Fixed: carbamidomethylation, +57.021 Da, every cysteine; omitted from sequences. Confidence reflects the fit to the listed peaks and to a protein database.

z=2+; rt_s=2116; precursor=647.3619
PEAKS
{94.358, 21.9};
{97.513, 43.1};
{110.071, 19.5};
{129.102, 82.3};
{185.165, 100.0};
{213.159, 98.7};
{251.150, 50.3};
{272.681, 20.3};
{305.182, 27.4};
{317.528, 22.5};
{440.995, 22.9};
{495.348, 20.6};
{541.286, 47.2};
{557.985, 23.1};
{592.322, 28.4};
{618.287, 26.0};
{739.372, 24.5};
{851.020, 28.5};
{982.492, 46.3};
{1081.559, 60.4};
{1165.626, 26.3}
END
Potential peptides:
* VIVDKYRDGTK - 90%
Modified residues: none; Chemical formula: C57H96N16O18; Monoisotopic mass: 1292.7089 Da; Protein match: 2',3'-cyclic-nucleotide 3'-phosphodiesterase (CNP, P09543); Taxon: Homo sapiens; Precursor neutral mass: 1292.709 Da
Assignments:
129.10: y1-H2O
185.17: a2
213.16: b2
305.18: y3
541.29: y9^2+
739.37: y6
982.49: y8
1081.56: y9

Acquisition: Species in the dataset: Homo sapiens and Mus musculus. Protein cleavage by trypsin. Instrument = Q Exactive.